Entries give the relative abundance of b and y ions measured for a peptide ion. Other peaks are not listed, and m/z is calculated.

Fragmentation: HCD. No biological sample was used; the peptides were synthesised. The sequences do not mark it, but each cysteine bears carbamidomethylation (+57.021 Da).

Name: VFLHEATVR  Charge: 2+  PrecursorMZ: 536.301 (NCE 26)
<peaks>
175.119 = 11% (y_1)
247.144 = 51% (b_2)
356.690 = 83% (y_6++)
360.228 = 7% (b_3)
375.235 = 4% (y_3)
413.233 = 100% (y_7++)
446.272 = 24% (y_4)
486.767 = 53% (y_8++)
497.287 = 11% (b_4)
575.315 = 51% (y_5)
626.330 = 10% (b_5)
697.367 = 2% (b_6)
712.374 = 80% (y_6)
825.458 = 50% (y_7)
972.526 = 2% (y_8)
</peaks>

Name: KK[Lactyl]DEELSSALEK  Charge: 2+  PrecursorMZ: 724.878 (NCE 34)
<peaks>
147.113 = 100% (y_1)
634.341 = 34% (y_6)
747.425 = 18% (y_7)
876.467 = 69% (y_8)
1120.537 = 25% (y_10)
</peaks>

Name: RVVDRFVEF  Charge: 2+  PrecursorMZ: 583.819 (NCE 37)
<peaks>
166.086 = 48% (y_1)
256.177 = 7% (b_2)
295.129 = 7% (y_2)
313.690 = 63% (b_5++)
355.245 = 19% (b_3)
387.224 = 22% (b_6++)
436.759 = 26% (b_7++)
470.272 = 100% (b_4)
501.280 = 67% (b_8++)
697.367 = 78% (y_5)
812.394 = 19% (y_6)
911.462 = 52% (y_7)
1010.531 = 48% (y_8)
</peaks>

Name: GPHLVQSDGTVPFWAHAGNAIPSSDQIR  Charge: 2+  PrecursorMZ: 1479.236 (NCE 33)
<peaks>
175.119 = 21% (y_1)
292.140 = 36% (b_3)
405.224 = 34% (b_4)
416.262 = 18% (y_3)
504.293 = 31% (b_5)
632.352 = 19% (b_6)
802.405 = 100% (y_7)
834.410 = 24% (b_8)
992.480 = 21% (b_10)
1157.591 = 28% (y_11)
1365.687 = 22% (y_13)
1436.724 = 22% (y_14)
1866.925 = 50% (y_17)
</peaks>

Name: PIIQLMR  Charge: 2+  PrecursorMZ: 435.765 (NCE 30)
<peaks>
175.119 = 7% (y_1)
211.144 = 28% (b_2)
306.159 = 3% (y_2)
324.228 = 3% (b_3)
419.243 = 8% (y_3)
452.287 = 2% (b_4)
547.302 = 28% (y_4)
660.386 = 100% (y_5)
773.470 = 31% (y_6)
</peaks>

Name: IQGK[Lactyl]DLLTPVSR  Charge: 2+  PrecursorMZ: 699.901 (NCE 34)
<peaks>
175.119 = 61% (y_1)
242.150 = 22% (b_2)
262.151 = 7% (y_2)
299.171 = 6% (b_3)
361.219 = 2% (y_3)
458.272 = 40% (y_4)
499.287 = 3% (b_4)
559.320 = 28% (y_5)
614.314 = 3% (b_5)
672.404 = 25% (y_6)
785.488 = 29% (y_7)
900.515 = 45% (y_8)
1100.631 = 8% (y_9)
1157.652 = 100% (y_10)
1285.711 = 2% (y_11)
</peaks>

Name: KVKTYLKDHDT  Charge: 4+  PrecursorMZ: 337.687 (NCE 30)
<peaks>
120.066 = 100% (y_1)
228.171 = 67% (b_2)
235.092 = 24% (y_2)
308.140 = 10% (y_5++)
364.682 = 19% (y_6++)
372.151 = 24% (y_3)
407.215 = 10% (y_10+++)
446.214 = 38% (y_7++)
487.178 = 43% (y_4)
496.738 = 19% (y_8++)
560.785 = 14% (y_9++)
615.273 = 48% (y_5)
728.357 = 29% (y_6)
891.421 = 29% (y_7)
992.468 = 14% (y_8)
</peaks>

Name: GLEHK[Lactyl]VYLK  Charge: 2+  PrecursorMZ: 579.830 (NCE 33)
<peaks>
147.113 = 100% (y_1)
171.113 = 49% (b_2)
260.197 = 44% (y_2)
300.155 = 5% (b_3)
368.703 = 7% (b_6++)
423.260 = 47% (y_3)
430.255 = 79% (y_6++)
437.214 = 23% (b_4)
494.777 = 19% (y_7++)
522.329 = 34% (y_4)
551.319 = 12% (y_8++)
637.330 = 46% (b_5)
722.445 = 57% (y_5)
736.399 = 80% (b_6)
859.504 = 57% (y_6)
899.462 = 90% (b_7)
988.546 = 34% (y_7)
1012.546 = 27% (b_8)
</peaks>

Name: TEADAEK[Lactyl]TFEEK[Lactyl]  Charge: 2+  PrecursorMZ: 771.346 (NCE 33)
<peaks>
231.098 = 100% (b_2)
302.135 = 14% (b_3)
477.219 = 13% (y_3)
624.288 = 18% (y_4)
725.335 = 40% (y_5)
1054.494 = 14% (y_7)
</peaks>

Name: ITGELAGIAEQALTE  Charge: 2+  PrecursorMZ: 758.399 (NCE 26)
<peaks>
148.060 = 17% (y_1)
215.139 = 14% (b_2)
249.108 = 100% (y_2)
362.192 = 9% (y_3)
401.203 = 18% (b_4)
433.229 = 5% (y_4)
514.287 = 10% (b_5)
561.288 = 5% (y_5)
585.324 = 16% (b_6)
642.346 = 21% (b_7)
690.330 = 4% (y_6)
755.430 = 31% (b_8)
761.368 = 12% (y_7)
826.467 = 8% (b_9)
931.473 = 4% (y_9)
955.509 = 6% (b_10)
1002.510 = 3% (y_10)
1083.568 = 10% (b_11)
1115.594 = 2% (y_11)
1154.605 = 36% (b_12)
1267.689 = 13% (b_13)
</peaks>

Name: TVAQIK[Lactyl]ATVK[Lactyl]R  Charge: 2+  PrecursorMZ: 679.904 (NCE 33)
<peaks>
175.119 = 20% (y_1)
201.123 = 47% (b_2)
272.160 = 13% (b_3)
375.235 = 11% (y_2)
400.219 = 12% (b_4)
423.756 = 3% (y_6++)
443.256 = 4% (b_8++)
474.303 = 8% (y_3)
480.298 = 6% (y_7++)
513.303 = 6% (b_5)
575.351 = 29% (y_4)
646.388 = 67% (y_5)
784.456 = 10% (b_7)
846.504 = 100% (y_6)
885.504 = 14% (b_8)
959.588 = 74% (y_7)
1087.647 = 26% (y_8)
1158.684 = 55% (y_9)
</peaks>

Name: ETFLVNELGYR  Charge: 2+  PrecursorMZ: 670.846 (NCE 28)
<peaks>
175.119 = 6% (y_1)
231.098 = 14% (b_2)
338.182 = 4% (y_2)
378.166 = 26% (b_3)
395.204 = 24% (y_3)
425.725 = 2% (y_7++)
482.267 = 2% (y_8++)
491.250 = 16% (b_4)
508.288 = 17% (y_4)
555.801 = 5% (y_9++)
590.318 = 5% (b_5)
637.330 = 14% (y_5)
751.373 = 100% (y_6)
833.404 = 5% (b_7)
850.442 = 79% (y_7)
963.526 = 31% (y_8)
1110.594 = 15% (y_9)
</peaks>

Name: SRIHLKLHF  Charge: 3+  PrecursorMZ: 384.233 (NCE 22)
<peaks>
166.086 = 50% (y_1)
247.645 = 18% (b_4++)
303.145 = 6% (y_2)
304.187 = 6% (b_5++)
329.208 = 81% (y_5++)
368.235 = 6% (b_6++)
397.737 = 2% (y_6++)
416.229 = 5% (y_3)
424.777 = 4% (b_7++)
454.279 = 2% (y_7++)
493.306 = 100% (b_8++)
494.283 = 38% (b_4)
544.324 = 19% (y_4)
607.367 = 5% (b_5)
657.408 = 10% (y_5)
848.547 = 3% (b_7)
</peaks>